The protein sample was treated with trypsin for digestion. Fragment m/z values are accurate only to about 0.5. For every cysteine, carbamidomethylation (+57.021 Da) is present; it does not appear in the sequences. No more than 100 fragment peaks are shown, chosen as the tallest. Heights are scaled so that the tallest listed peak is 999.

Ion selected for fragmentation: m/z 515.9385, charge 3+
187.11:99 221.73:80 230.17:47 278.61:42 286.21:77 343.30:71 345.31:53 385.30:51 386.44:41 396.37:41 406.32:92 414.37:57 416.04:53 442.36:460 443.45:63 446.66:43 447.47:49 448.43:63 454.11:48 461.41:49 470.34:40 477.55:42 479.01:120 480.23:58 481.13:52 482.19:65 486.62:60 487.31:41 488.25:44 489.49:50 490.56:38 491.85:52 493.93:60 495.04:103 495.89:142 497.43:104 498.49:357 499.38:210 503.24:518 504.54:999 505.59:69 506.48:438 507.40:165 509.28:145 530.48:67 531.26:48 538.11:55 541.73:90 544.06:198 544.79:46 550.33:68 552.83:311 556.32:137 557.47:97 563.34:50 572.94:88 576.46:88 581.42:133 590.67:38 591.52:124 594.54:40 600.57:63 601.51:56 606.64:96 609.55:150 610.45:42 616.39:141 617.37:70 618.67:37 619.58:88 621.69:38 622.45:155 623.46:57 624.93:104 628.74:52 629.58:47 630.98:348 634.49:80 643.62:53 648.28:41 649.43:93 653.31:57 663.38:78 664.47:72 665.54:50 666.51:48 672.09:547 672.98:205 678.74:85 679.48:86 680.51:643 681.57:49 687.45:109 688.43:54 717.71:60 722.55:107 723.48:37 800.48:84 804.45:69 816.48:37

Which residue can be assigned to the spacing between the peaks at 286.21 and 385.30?
That is a gap of 99.09, so it matches valine (V) (residue mass 99.07).

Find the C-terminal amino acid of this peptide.
Arginine, R.

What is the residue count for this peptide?
A total of 14 residues.

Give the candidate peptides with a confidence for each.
{"GEVVKFDTNNPIGR": "very high, 99%"}

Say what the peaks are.
345.31: y3
442.36: y4
556.32: y5
581.42: y10²⁺
630.98: y11²⁺
680.51: y12²⁺
187.11: b2
286.21: b3
385.30: b4
495.89: b9²⁺
552.83: b10²⁺
443.45: y4 isotope

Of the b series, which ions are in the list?
b2, b3, b4, b9 and b10.